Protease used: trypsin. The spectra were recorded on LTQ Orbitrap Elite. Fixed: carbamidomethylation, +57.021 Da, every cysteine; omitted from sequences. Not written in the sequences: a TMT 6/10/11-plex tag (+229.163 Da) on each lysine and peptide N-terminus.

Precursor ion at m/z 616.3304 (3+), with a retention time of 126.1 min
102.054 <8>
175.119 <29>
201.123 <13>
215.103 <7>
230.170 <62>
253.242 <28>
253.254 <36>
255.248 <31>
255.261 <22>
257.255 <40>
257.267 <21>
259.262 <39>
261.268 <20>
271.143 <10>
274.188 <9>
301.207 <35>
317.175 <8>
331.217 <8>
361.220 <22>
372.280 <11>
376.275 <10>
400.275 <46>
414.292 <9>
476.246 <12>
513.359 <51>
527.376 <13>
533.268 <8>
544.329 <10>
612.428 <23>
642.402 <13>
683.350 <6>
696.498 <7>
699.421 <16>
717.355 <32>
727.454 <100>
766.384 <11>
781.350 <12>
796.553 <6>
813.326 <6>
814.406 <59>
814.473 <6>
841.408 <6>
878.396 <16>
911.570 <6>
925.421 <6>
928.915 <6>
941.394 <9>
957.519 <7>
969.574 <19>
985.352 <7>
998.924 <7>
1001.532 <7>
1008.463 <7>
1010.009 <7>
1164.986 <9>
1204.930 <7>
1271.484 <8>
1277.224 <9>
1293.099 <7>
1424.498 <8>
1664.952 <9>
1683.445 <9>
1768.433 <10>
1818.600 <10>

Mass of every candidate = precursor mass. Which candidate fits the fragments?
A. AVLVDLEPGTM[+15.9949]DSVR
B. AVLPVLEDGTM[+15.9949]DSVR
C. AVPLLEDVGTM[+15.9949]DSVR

Answer: A

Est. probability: 99%
Interpreted peaks:
102.05: imm. E
175.12: y1
230.17: tag ion
274.19: y2
301.21: b1
361.22: y3
372.28: a2
400.28: b2
476.25: y4
513.36: b3
612.43: b4
717.36: y7-CH4SO
727.45: b5
781.35: y7
814.41: y8-CH4SO
878.40: y8
969.57: b7